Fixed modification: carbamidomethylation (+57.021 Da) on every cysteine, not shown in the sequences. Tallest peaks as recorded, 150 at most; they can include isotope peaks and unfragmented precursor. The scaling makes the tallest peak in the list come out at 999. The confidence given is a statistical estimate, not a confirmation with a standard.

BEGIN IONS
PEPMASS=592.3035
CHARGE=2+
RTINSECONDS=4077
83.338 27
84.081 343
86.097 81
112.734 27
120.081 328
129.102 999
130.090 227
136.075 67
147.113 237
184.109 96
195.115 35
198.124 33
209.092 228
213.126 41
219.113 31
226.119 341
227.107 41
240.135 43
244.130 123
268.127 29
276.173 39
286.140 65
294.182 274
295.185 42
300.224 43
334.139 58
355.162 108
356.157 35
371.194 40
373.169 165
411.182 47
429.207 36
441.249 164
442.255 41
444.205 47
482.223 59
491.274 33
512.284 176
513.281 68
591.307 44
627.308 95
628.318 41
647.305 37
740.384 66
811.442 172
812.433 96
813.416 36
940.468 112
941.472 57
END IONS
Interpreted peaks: 147.113 y1, 294.182 y2, 441.249 y3, 512.284 y4, 627.308 y5, 740.384 y6, 811.442 y7, 940.468 y8, 244.130 b2, 373.169 b3, 444.205 b4, 129.102 y1-H2O, 226.119 b2-H2O, 355.162 b3-H2O, 219.113 internal AF, 334.139 internal DAF, 84.081 immonium K-NH3, 86.097 immonium L/I, 120.081 immonium F, 295.185 y2 isotope, 442.255 y3 isotope, 941.472 y8 isotope
Top candidate: DKEALDAFFK, 99%
Modifications: none; Calculated monoisotopic mass: 1182.5921 Da; Explained intensity: 72%; Bond coverage: 8 of 9; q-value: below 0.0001

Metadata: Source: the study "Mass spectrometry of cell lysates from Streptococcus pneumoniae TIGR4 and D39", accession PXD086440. The study's record names Streptococcus pneumoniae TIGR4 and Streptococcus pneumoniae D39. The sample: strain: TIGR4; genotype: wild type; material: cell lysate; extract: size-exclusion fractions 4-5, >10 kDa, SDS-PAGE band. Protein digestion was performed with trypsin. Instrument used: Q Exactive HF.